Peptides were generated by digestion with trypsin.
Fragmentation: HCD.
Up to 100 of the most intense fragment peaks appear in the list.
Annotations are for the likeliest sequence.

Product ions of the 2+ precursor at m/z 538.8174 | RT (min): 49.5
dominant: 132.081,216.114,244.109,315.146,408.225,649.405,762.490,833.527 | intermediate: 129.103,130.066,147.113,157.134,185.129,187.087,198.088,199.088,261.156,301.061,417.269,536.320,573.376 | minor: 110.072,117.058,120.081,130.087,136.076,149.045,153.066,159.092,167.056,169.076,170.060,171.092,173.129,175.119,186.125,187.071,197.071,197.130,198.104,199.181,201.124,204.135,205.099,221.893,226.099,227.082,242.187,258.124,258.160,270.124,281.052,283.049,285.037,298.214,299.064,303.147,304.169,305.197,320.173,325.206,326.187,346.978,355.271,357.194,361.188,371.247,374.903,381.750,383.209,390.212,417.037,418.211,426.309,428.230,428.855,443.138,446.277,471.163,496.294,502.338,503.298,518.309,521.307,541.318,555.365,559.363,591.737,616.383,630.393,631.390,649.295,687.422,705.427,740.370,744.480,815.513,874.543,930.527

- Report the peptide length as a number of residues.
  A total of 10 residues.

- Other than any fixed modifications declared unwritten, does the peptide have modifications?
  No, none.

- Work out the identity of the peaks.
  - y1 +K, 147.113
- y2 +G, 204.135
- y3 +G, 261.156
- y4 +F, 408.225
- y5 +K, 536.320
- y6 +L, 649.405
- y6^2, 325.206
- y7 +L, 762.490
- y7^2, 381.750
- y8 +A, 833.527
- y8^2, 417.269
- b2 +GW, 244.109
- b3 +A, 315.146
- b4 +L, 428.230
- b5 +L, 541.318
- b9, 930.527
- y1-H2O, 129.103
- y1-NH3, 130.087
- y2-H2O, 186.125
- y4-H2O, 390.212
- b2-H2O, 226.099
- a2, 216.114
- int. AL-CO, 157.134
- int. AL, 185.129
- int. FG, 205.099
- int. LK, 242.187
- int. WA, 258.124
- int. ALL, 298.214
- int. LLK, 355.271
- int. ALLK, 426.309
- int. LKFG, 446.277
- int. LLKF, 502.338
- imm. F, 120.081
- imm. W, 159.092

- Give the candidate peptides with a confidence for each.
  #1 GWALLKFGGK | firm

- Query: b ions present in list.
  b2, b3, b4, b5 and b9.